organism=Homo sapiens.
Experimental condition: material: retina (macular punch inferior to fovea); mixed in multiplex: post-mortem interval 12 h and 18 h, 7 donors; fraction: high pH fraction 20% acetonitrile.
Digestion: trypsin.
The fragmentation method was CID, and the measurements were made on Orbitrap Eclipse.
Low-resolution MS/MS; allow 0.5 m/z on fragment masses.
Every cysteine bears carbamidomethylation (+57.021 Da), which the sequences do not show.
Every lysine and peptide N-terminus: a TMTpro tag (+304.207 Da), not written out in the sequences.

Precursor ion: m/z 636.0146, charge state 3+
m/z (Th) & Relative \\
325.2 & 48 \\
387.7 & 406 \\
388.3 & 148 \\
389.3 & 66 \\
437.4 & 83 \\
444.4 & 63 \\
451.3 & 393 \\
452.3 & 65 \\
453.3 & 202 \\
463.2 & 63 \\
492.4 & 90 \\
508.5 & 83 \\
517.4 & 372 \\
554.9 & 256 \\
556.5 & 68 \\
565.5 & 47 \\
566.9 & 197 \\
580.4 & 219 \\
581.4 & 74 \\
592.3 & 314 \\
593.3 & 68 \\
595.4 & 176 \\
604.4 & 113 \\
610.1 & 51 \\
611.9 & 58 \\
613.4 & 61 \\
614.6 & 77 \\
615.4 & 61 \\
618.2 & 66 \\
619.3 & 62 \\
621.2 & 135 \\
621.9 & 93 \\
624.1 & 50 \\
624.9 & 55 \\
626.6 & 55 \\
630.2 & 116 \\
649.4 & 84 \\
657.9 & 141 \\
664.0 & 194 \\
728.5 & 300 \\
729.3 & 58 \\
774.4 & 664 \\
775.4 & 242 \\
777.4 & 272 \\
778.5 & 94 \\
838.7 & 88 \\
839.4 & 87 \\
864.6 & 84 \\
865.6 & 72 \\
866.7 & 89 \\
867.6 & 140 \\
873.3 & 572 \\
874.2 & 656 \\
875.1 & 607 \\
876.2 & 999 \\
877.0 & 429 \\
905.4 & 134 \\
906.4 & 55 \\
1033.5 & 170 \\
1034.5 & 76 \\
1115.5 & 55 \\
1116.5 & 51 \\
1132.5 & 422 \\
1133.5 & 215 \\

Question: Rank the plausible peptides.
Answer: GTEGQQQVHGEK (prob. 0.99)

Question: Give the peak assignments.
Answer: 387.7 [y4^2], 437.4 [y5^2], 451.3 [y1], 452.3 [y1+i], 453.3 [b6^2], 463.2 [b2], 492.4 [y6-H2O^2], 508.5 [b7-H2O^2], 517.4 [b7^2], 565.5 [y7^2], 566.9 [b8^2], 580.4 [y2], 581.4 [y2+i], 592.3 [b3], 593.3 [b3+i], 630.2 [prec-H2O^3], 649.4 [b4], 657.9 [y9^2], 664.0 [b10^2], 728.5 [b11^2], 774.4 [y4], 775.4 [y4+i], 777.4 [b5], 778.5 [b5+i], 905.4 [b6], 906.4 [b6+i], 1033.5 [b7], 1034.5 [b7+i], 1115.5 [b8-NH3], 1132.5 [b8], 1133.5 [b8+i]

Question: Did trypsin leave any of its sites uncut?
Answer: No site was missed.

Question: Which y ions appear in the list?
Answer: y1, y2, y4, y5, y7 and y9.

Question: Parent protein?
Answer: Protein lifeguard 2 (FAIM2, Q9BWQ8), residues 14 to 25.